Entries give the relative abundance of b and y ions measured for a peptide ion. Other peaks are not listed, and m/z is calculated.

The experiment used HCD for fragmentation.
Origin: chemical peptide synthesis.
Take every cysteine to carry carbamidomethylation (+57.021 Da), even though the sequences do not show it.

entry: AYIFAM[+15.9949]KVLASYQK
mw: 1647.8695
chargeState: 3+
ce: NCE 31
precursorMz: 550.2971
#Product m/z,I,assignment
147.1128,26,y1
235.1077,92,b2
275.1714,17,y2
348.1918,15,b3
438.2347,11,y3
468.7793,4,y8 2+
525.2667,29,y4
542.2970,26,y9 2+
566.2973,9,b5
577.8156,67,y10 2+
596.3038,62,y5
651.3497,100,y11 2+
707.8918,96,y12 2+
709.3879,56,y6
789.4235,16,y13 2+
808.4564,33,y7
841.4277,3,b7
936.5513,23,y8
940.4961,7,b8
1083.5867,3,y9
1154.6238,8,y10

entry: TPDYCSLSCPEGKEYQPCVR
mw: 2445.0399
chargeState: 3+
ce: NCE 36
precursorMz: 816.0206
#Product m/z,I,assignment
175.1190,26,y1
199.1077,34,b2
314.1347,49,b3
434.2180,5,y3
477.1980,9,b4
531.2708,100,y4
568.7795,5,y9 2+
637.2286,4,b5
659.3293,30,y5
681.8271,28,y11 2+
724.2607,7,b6
761.8425,10,y12 2+
805.3585,12,y13 2+
822.3927,68,y6
861.9005,8,y14 2+
905.4166,11,y15 2+
951.4353,67,y7
985.4319,7,y16 2+
1066.9635,5,y17 2+
1079.5303,14,y8
1136.5518,53,y9
1265.5942,15,y10
1362.6471,66,y11
1522.6777,6,y12
1609.7097,10,y13

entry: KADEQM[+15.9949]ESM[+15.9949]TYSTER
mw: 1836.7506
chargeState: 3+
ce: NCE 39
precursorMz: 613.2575
#Product m/z,I,assignment
175.1190,41,y1
200.1394,5,b2
286.6374,6,b5 2+
304.1616,8,y2
315.1663,11,b3
328.1559,6,y5 2+
360.1551,8,b6 2+
378.6798,2,y6 2+
405.2092,21,y3
424.6764,1,b7 2+
444.2089,10,b4
468.1924,3,b8 2+
492.2412,100,y4
560.2348,2,y9 2+
572.2675,25,b5
655.3046,76,y5
719.3029,10,b6
756.3522,62,y6
848.3455,8,b7
903.3876,5,y7
935.3775,6,b8
990.4197,3,y8
1119.4623,2,y9

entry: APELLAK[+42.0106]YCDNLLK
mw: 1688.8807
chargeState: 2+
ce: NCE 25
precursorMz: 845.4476
#Product m/z,I,assignment
147.1128,14,y1
169.0972,10,b2
260.1969,14,y2
298.1397,29,b3
373.2809,5,y3
383.2289,13,b7 2+
411.2238,40,b4
487.3239,12,y4
524.3079,50,b5
548.2788,1,y8 2+
583.7974,3,y9 2+
595.3450,29,b6
602.3508,8,y5
640.3394,3,y10 2+
659.3108,2,b11 2+
696.8814,7,y11 2+
715.8528,8,b12 2+
761.4027,4,y12 2+
762.3815,28,y6
765.4505,36,b7
772.3949,1,b13 2+
809.9291,37,y13 2+
925.4448,70,y7
928.5139,13,b8
1088.5444,4,b9
1095.5503,59,y8
1166.5874,100,y9
1203.5714,6,b10
1279.6715,46,y10
1317.6144,4,b11
1392.7555,16,y11
1430.6985,7,b12
1521.7981,9,y12
1543.7825,6,b13